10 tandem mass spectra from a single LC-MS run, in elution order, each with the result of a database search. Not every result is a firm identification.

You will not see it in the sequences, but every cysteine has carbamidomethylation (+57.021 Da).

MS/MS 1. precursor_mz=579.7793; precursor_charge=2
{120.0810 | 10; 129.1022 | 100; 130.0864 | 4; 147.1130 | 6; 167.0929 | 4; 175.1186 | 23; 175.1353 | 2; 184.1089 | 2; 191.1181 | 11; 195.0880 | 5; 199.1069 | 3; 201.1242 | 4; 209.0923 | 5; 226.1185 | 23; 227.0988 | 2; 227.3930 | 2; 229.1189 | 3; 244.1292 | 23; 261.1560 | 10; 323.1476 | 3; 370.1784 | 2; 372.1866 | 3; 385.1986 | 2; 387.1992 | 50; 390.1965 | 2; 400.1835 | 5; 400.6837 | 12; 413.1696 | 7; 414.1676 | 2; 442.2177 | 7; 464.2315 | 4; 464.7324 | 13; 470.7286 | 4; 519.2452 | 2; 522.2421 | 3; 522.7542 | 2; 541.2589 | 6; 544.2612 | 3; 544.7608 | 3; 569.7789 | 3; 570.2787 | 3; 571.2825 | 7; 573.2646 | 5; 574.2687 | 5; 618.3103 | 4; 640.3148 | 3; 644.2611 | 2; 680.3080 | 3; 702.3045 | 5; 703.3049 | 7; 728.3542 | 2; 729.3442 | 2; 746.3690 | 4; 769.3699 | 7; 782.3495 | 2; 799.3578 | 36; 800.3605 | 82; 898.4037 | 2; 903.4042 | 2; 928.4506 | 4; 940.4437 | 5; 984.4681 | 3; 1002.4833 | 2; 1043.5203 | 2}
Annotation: 120.0810 immonium F, 129.1022 y_1-H2O, 130.0864 y_1-NH3, 147.1130 y_1, 191.1181 a_2, 244.1292 y_2-NH3, 261.1560 y_2, 323.1476 int(GHQ), 372.1866 y_3-H2O, 390.1965 y_3, 442.2177 y_7(2+), 470.7286 y_8(2+), 519.2452 y_4, 541.2589 b_5, 544.2612 y_9(2+), 544.7608 y_9(2+) iso1, 618.3103 y_5, 640.3148 b_6, 728.3542 y_6-H2O, 729.3442 y_6-NH3, 746.3690 y_6, 769.3699 b_7, 898.4037 b_8, 940.4437 y_8
Peptide: AFGHQVEENK
P(correct): 99%
Precursor mass error: -2.1 ppm | Intensity explained: 39% | Bond coverage: 9 of 9 | Cleavage: one end was not made by the enzyme

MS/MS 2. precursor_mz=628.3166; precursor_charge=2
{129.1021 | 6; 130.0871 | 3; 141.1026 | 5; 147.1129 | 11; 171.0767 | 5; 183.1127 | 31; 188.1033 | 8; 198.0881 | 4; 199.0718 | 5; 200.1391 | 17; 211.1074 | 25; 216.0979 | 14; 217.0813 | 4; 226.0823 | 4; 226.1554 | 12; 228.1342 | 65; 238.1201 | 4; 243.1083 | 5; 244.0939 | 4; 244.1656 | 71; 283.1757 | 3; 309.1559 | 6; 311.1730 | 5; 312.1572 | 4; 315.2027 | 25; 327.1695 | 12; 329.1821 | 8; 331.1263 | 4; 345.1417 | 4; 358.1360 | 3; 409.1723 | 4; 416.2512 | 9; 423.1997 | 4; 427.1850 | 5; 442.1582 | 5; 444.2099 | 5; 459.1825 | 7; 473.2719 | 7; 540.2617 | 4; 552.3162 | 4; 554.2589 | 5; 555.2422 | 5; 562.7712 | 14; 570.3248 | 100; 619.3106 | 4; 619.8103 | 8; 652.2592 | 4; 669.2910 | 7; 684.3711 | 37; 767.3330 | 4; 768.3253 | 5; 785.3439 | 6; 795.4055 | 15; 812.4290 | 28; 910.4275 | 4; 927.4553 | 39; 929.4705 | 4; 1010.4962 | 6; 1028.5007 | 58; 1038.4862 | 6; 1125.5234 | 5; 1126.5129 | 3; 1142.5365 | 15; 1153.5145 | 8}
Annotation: 129.1021 y_1-H2O, 130.0871 y_1-NH3, 147.1129 y_1, 188.1033 int(NT-CO), 198.0881 int(NT-H2O), 199.0718 int(TD-H2O), 200.1391 a_2, 211.1074 b_2-NH3, 216.0979 int(NT), 217.0813 int(TD), 226.1554 y_2-H2O, 228.1342 b_2, 243.1083 int(QN), 244.0939 int(DQ), 244.1656 y_2, 311.1730 b_3-H2O, 312.1572 b_3-NH3, 315.2027 y_3, 329.1821 b_3, 331.1263 int(NTD), 345.1417 int(TDQ), 358.1360 int(DQN), 416.2512 y_4, 427.1850 b_4-NH3, 444.2099 b_4, 459.1825 int(NTDQ), 473.2719 y_5, 552.3162 y_6-H2O, 554.2589 b_5-H2O, 555.2422 b_5-NH3, 562.7712 y_11-H2O(2+), 570.3248 y_6, 619.3106 precursor-H2O(2+), 619.8103 precursor-NH3(2+), 684.3711 y_7, 795.4055 y_8-NH3, 812.4290 y_8, 910.4275 y_9-NH3, 927.4553 y_9, 1010.4962 y_10-H2O, 1028.5007 y_10, 1125.5234 y_11-NH3, 1142.5365 y_11
Peptide: LNTDQNPGTAPK
P(correct): 75%
Not ruled out: something unlisted [25%]

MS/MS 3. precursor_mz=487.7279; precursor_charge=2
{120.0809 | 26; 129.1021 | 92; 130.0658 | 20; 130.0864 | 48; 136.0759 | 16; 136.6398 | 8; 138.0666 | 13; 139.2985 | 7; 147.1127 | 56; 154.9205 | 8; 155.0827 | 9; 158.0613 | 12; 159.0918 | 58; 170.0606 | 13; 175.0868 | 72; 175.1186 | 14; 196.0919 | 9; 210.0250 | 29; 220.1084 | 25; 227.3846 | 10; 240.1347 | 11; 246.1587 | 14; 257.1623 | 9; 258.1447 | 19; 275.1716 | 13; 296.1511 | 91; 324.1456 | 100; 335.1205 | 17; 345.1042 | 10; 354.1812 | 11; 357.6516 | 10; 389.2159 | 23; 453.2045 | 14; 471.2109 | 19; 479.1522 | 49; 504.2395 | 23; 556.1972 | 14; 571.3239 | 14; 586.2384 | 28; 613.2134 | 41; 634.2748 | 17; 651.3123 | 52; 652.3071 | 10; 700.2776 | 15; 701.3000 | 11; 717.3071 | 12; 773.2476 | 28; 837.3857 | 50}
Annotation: 120.0809 immonium F, 129.1021 y_1-H2O, 130.0864 y_1-NH3, 147.1127 y_1, 159.0918 immonium W, 257.1623 y_2-H2O, 258.1447 y_2-NH3, 275.1716 y_2, 296.1511 a_2, 324.1456 b_2, 389.2159 y_3, 453.2045 b_3-H2O, 471.2109 b_3, 504.2395 y_4, 586.2384 b_4, 634.2748 y_5-NH3, 651.3123 y_5, 700.2776 b_5, 837.3857 y_6
Peptide: HWFDNQK
P(correct): 99%
Precursor mass error: +0.6 ppm | Intensity explained: 59% | Bond coverage: 6 of 6 | Cleavage: one end was not made by the enzyme

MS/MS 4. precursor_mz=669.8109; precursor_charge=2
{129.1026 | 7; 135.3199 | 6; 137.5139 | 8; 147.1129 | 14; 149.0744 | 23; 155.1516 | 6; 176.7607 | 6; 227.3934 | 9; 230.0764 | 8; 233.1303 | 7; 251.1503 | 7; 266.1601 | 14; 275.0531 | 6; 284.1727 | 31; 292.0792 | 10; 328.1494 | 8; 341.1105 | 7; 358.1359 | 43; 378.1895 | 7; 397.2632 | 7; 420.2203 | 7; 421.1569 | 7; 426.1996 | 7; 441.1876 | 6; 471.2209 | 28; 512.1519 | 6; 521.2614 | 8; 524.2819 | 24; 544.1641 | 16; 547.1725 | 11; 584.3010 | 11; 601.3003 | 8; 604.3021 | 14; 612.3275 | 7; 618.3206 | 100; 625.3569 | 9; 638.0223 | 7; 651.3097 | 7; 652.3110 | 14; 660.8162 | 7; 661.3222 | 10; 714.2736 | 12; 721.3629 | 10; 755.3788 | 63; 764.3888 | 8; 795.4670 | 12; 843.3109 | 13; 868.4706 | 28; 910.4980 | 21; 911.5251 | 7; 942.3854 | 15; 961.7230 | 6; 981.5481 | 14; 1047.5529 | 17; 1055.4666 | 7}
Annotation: 129.1026 y_1-H2O, 147.1129 y_1, 266.1601 y_2-H2O, 284.1727 y_2, 292.0792 b_2, 397.2632 y_3, 524.2819 y_9(2+), 544.1641 b_4, 604.3021 y_10(2+), 625.3569 y_5, 660.8162 precursor-H2O(2+), 661.3222 precursor-H2O(2+) iso1, 714.2736 b_6, 795.4670 y_7, 843.3109 b_7, 910.4980 y_8, 942.3854 b_8, 1047.5529 y_9, 1055.4666 b_9
Peptide: MCHDAVEVLHK
P(correct): 90%
Precursor mass error: -11.0 ppm | Intensity explained: 33% | Bond coverage: 9 of 10 | Cleavage: one end was not made by the enzyme

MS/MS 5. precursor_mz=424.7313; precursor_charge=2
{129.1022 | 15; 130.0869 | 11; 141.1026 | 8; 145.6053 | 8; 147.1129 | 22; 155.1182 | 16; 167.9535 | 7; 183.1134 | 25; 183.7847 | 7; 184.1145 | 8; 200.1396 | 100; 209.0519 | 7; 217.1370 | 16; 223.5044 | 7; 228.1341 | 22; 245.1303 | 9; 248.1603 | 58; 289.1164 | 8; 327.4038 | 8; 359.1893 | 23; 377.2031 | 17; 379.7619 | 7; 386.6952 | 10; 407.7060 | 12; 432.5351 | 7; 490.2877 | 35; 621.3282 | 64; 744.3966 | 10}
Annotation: 129.1022 y_1-H2O, 130.0869 y_1-NH3, 147.1129 y_1, 200.1396 a_2, 217.1370 int(LM-CO), 228.1341 b_2, 245.1303 int(LM), 248.1603 y_2, 359.1893 y_3-H2O, 377.2031 y_3, 490.2877 y_4, 621.3282 y_5
Peptide: NLMLETK
P(correct): 99%
Precursor mass error: +0.8 ppm | Intensity explained: 72% | Bond coverage: 5 of 6 | Cleavage: one end was not made by the enzyme

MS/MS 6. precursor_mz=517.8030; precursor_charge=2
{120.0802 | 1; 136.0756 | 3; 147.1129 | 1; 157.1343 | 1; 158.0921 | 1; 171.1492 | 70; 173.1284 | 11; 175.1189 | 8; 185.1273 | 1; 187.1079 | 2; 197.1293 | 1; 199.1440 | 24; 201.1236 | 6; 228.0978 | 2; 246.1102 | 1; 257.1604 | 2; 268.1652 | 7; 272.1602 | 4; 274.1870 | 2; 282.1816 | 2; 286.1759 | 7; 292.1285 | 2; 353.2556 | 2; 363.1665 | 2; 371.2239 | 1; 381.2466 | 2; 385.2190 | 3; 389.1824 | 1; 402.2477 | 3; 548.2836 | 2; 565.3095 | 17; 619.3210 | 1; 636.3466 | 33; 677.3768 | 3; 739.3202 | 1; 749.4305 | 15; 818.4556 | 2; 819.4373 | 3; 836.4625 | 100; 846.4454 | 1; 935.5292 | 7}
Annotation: 136.0756 immonium Y, 157.1343 int(LA-CO), 158.0921 y_1-NH3, 171.1492 a_2, 173.1284 int(SL-CO), 175.1189 y_1, 185.1273 int(LA), 187.1079 int(VS), 199.1440 b_2, 201.1236 int(SL), 257.1604 y_2-NH3, 268.1652 b_3-H2O, 272.1602 int(SLA), 274.1870 y_2, 286.1759 b_3, 292.1285 int(YQ), 363.1665 int(AYQ), 381.2466 b_4-H2O, 385.2190 y_3-NH3, 402.2477 y_3, 548.2836 y_4-NH3, 565.3095 y_4, 619.3210 y_5-NH3, 636.3466 y_5, 749.4305 y_6, 818.4556 y_7-H2O, 819.4373 y_7-NH3, 836.4625 y_7, 935.5292 y_8
Peptide: VVSLAYQVR
P(correct): 99%
Precursor mass error: -0.6 ppm | Intensity explained: 95% | Bond coverage: 8 of 8 | Cleavage: one end was not made by the enzyme

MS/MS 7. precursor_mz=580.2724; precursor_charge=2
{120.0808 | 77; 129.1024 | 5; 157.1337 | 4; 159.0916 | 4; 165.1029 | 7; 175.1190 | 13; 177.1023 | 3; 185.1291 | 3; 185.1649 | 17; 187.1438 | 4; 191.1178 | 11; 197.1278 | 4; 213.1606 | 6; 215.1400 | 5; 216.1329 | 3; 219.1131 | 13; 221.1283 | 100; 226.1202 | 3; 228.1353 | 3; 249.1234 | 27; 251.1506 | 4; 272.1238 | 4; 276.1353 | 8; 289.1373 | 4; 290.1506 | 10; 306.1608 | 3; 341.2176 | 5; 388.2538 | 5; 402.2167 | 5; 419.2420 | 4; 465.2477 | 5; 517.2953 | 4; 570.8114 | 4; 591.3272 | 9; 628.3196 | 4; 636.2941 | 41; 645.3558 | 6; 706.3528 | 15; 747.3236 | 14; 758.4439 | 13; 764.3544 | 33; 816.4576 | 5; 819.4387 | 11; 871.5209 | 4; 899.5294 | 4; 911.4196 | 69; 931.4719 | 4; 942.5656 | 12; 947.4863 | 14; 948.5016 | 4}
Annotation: 120.0808 immonium F, 175.1190 y_1, 221.1283 a_2, 249.1234 b_2, 276.1353 int(FQ), 289.1373 y_2-NH3, 306.1608 y_2, 402.2167 y_3-NH3, 419.2420 y_3, 636.2941 y_5, 747.3236 y_6-NH3, 764.3544 y_6, 911.4196 y_7
Peptide: TFFQGCLMR
P(correct): 99%
Precursor mass error: -1.0 ppm | Intensity explained: 62% | Bond coverage: 6 of 8 | Cleavage: one end was not made by the enzyme

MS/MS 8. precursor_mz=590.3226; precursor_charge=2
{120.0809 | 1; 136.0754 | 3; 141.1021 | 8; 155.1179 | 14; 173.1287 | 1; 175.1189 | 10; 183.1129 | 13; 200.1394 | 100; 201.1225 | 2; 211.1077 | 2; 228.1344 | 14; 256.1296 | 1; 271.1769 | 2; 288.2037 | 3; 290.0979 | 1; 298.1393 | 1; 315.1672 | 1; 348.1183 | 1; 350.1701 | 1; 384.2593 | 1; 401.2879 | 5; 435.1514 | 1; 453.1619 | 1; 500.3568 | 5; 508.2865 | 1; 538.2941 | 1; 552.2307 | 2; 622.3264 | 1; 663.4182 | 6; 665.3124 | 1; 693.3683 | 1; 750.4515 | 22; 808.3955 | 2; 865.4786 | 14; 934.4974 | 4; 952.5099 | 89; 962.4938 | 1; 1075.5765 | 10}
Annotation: 136.0754 immonium Y, 173.1287 int(IS-CO), 175.1189 y_1, 183.1129 int(IS-H2O), 200.1394 a_2, 201.1225 int(IS), 211.1077 b_2-NH3, 228.1344 b_2, 271.1769 y_2-NH3, 288.2037 y_2, 290.0979 int(SDS), 298.1393 b_3-NH3, 315.1672 b_3, 350.1701 int(SYV), 384.2593 y_3-NH3, 401.2879 y_3, 453.1619 int(SDSY), 500.3568 y_4, 663.4182 y_5, 750.4515 y_6, 865.4786 y_7, 934.4974 y_8-H2O, 952.5099 y_8
Peptide: NISDSYVLLR
P(correct): 99%
Precursor mass error: +0.9 ppm | Intensity explained: 86% | Bond coverage: 8 of 9 | Cleavage: one end was not made by the enzyme

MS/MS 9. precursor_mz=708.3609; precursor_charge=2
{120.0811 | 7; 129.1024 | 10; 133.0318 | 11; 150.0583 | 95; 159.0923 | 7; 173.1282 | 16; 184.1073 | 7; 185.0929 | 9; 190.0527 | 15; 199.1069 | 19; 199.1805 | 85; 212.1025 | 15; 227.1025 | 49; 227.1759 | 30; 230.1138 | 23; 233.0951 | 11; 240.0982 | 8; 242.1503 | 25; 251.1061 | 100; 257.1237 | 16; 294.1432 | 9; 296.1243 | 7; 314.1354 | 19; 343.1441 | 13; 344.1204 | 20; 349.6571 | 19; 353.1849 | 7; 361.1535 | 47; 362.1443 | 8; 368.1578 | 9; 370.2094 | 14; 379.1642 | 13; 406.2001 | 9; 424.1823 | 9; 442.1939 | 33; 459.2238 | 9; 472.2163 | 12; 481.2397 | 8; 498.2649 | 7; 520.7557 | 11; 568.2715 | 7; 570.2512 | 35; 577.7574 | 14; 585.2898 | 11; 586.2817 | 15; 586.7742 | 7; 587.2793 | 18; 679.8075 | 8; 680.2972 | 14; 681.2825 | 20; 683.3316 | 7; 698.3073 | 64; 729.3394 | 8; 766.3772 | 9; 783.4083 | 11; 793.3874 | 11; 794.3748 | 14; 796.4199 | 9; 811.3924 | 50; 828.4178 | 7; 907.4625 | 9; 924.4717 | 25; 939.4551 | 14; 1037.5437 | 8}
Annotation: 150.0583 y_1, 199.1805 a_2, 227.1759 b_2, 233.0951 y_2-H2O, 251.1061 y_2, 296.1243 int(PES-H2O), 314.1354 int(PES), 361.1535 y_3-H2O, 370.2094 int(QQI), 379.1642 y_3, 442.1939 int(PESQ), 472.2163 int(SQQQ), 498.2649 int(QQQI), 570.2512 int(PESQQ), 698.3073 int(PESQQQ), 796.4199 b_7, 924.4717 b_8
Peptide: LLPESQQQIQTM
P(correct): 99%
Precursor mass error: -3.8 ppm | Intensity explained: 49% | Bond coverage: 6 of 11 | Cleavage: one end was not made by the enzyme

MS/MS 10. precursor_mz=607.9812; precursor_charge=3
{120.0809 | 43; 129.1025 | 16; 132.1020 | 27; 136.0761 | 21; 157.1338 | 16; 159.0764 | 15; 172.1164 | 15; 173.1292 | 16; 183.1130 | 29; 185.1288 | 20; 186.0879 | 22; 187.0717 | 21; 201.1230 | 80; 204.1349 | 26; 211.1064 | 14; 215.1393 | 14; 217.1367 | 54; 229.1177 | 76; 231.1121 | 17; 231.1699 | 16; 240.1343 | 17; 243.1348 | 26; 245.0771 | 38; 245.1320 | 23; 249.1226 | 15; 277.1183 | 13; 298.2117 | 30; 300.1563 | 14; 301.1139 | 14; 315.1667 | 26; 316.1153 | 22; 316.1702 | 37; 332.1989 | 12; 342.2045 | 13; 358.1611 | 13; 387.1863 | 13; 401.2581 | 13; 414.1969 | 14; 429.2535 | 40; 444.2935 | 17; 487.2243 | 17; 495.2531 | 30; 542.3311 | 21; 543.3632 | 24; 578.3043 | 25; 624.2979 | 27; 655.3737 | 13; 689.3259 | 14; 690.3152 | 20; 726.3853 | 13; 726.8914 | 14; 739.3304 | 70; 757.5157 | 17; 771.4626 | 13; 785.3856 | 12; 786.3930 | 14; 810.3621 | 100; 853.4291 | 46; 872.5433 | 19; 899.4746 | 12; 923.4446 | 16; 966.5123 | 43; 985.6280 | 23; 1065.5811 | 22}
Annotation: 129.1025 y_1-H2O, 136.0761 immonium Y, 204.1349 y_2, 217.1367 a_2, 245.1320 b_2, 298.2117 int(IAL), 300.1563 int(IAD), 315.1667 y_3-NH3, 316.1153 int(ADE), 316.1702 b_3, 332.1989 y_3, 342.2045 int(ILD), 358.1611 int(LDE), 401.2581 a_4, 429.2535 b_4, 495.2531 y_4, 542.3311 b_5, 624.2979 y_5, 739.3304 y_6, 810.3621 y_7, 899.4746 b_8, 923.4446 y_8, 1065.5811 b_10-H2O
Peptide: MIALILDEIADEYQGK
P(correct): 75%
Not ruled out: something unlisted [25%]

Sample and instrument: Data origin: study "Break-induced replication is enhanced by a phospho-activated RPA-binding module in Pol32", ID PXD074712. The study covers Escherichia coli and Saccharomyces cerevisiae. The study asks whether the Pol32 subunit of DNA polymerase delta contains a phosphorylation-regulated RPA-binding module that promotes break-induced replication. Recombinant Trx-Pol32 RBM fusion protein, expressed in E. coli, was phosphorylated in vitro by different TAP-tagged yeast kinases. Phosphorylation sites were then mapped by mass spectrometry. Sample conditions: material: recombinant Trx-Pol32 RBM (aa 248-264) fusion protein expressed in E. coli; treatment: in vitro kinase reaction with TAP-tagged Cdc5. Proteins were subjected to digestion with trypsin. The peptide ions were fragmented by HCD; the mass spectrometer was Orbitrap Exploris 480.